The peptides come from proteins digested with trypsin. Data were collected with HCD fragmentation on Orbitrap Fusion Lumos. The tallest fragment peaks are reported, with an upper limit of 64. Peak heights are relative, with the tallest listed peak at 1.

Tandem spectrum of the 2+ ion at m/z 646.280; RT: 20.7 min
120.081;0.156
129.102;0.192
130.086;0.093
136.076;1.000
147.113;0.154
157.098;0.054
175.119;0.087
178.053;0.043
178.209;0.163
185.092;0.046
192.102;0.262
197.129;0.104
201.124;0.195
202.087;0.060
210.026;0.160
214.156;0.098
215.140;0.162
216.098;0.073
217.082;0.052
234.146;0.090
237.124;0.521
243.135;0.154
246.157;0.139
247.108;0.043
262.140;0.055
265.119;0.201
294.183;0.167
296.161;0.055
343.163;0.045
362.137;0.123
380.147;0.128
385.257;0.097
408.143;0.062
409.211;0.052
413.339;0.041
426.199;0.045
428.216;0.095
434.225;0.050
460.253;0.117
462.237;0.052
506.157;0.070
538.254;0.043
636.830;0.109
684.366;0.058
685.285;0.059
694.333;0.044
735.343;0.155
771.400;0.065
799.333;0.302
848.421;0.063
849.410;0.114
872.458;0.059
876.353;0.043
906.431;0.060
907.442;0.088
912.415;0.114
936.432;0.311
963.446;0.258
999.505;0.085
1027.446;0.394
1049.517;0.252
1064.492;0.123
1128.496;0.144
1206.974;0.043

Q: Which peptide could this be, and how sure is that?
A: YTDINM[+15.9949]EDFK
Probability correct: 99%

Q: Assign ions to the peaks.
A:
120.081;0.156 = imm. F
129.102;0.192 = y1-H2O
130.086;0.093 = y1-NH3
136.076;1.000 = imm. Y
147.113;0.154 = y1
157.098;0.054 = ?
175.119;0.087 = ?
178.053;0.043 = ?
178.209;0.163 = ?
185.092;0.046 = ?
192.102;0.262 = ?
197.129;0.104 = ?
201.124;0.195 = ?
202.087;0.060 = ?
210.026;0.160 = ?
214.156;0.098 = ?
215.140;0.162 = ?
216.098;0.073 = ?
217.082;0.052 = internal TD
234.146;0.090 = ?
237.124;0.521 = a2
243.135;0.154 = ?
246.157;0.139 = ?
247.108;0.043 = b2-H2O
262.140;0.055 = ?
265.119;0.201 = b2
294.183;0.167 = y2
296.161;0.055 = ?
343.163;0.045 = internal DIN
362.137;0.123 = b3-H2O
380.147;0.128 = b3
385.257;0.097 = ?
408.143;0.062 = ?
409.211;0.052 = y3
413.339;0.041 = ?
426.199;0.045 = ?
428.216;0.095 = ?
434.225;0.050 = ?
460.253;0.117 = ?
462.237;0.052 = ?
506.157;0.070 = internal NM[+15.9949]ED
538.254;0.043 = y4
636.830;0.109 = ?
684.366;0.058 = ?
685.285;0.059 = y5
694.333;0.044 = ?
735.343;0.155 = ?
771.400;0.065 = ?
799.333;0.302 = y6
848.421;0.063 = y7-CH4SO
849.410;0.114 = ?
872.458;0.059 = ?
876.353;0.043 = ?
906.431;0.060 = ?
907.442;0.088 = ?
912.415;0.114 = y7
936.432;0.311 = ?
963.446;0.258 = y8-CH4SO
999.505;0.085 = ?
1027.446;0.394 = y8
1049.517;0.252 = ?
1064.492;0.123 = y9-CH4SO
1128.496;0.144 = y9
1206.974;0.043 = ?